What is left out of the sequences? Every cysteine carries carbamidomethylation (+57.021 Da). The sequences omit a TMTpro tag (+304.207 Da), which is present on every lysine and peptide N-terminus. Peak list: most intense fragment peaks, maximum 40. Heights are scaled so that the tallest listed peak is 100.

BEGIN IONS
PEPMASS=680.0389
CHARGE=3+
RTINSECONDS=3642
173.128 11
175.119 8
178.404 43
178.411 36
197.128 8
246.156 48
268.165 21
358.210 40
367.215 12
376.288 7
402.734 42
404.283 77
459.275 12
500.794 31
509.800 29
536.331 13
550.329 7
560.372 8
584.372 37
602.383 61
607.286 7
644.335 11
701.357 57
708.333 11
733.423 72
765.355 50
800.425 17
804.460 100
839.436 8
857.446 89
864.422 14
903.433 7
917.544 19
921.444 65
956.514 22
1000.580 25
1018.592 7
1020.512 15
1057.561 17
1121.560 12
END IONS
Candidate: VPTMALTVGVGTVM(+15.99)DAR (prob. 99%)
Modifications: oxidation on M14 | Molecular formula: C81[13C]7H153N21[15N]2O27S2 | Explained intensity: 73% | Measured neutral mass: 2037.095 Da
Peak annotations:
| m/z | ion |
|---|---|
| 175.119 | y1 |
| 246.156 | y2 |
| 607.286 | y5 |
| 708.333 | y6 |
| 765.355 | y7 |
| 864.422 | y8 |
| 921.444 | y9 |
| 1020.512 | y10 |
| 1121.560 | y11 |
| 404.283 | b1 |
| 602.383 | b3 |
| 733.423 | b4 |
| 804.460 | b5 |
| 917.544 | b6 |
| 1018.592 | b7 |
| 701.357 | y7-CH4SO |
| 800.425 | y8-CH4SO |
| 857.446 | y9-CH4SO |
| 903.433 | y9-H2O |
| 956.514 | y10-CH4SO |
| 1057.561 | y11-CH4SO |
| 644.335 | y13-H2O++ |
| 584.372 | b3-H2O |
| 1000.580 | b7-H2O |
| 376.288 | a1 |

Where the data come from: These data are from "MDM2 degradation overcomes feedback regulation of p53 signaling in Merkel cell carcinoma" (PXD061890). Organism: Homo sapiens. The digesting enzyme was trypsin. The peptide ions were fragmented by HCD; the mass spectrometer was Orbitrap Fusion Lumos.